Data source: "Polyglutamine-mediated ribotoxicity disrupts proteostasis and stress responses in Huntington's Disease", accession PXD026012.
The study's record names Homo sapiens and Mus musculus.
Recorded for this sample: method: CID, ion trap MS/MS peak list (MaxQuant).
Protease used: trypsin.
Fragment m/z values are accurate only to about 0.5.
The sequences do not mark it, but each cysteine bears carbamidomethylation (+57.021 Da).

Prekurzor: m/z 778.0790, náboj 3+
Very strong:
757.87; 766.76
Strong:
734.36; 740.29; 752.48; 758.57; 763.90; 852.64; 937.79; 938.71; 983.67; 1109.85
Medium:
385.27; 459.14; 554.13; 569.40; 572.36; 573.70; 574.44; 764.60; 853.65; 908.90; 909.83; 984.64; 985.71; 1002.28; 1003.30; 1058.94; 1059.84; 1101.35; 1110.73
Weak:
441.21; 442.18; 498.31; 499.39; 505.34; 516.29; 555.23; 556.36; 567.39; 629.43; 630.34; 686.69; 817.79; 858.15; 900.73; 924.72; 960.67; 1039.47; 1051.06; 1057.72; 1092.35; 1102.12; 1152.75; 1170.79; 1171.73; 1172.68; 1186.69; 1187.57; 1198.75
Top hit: (+43.01)-ATNEGLSLMLIGPEDVINFKK, leaning
Neutral mass: 2331.215 Da
What each peak is: b4-H2O (441.21), b4 (459.14), b5 (516.29), y10++ (573.70), b6 (629.43), y11++ (630.34), y20+++ (740.29), y13++ (752.48), y15++ (852.64), y17++ (937.79), y18++ (1002.28), y20++ (1109.85), b11 (1186.69), b11 iso1 (1187.57)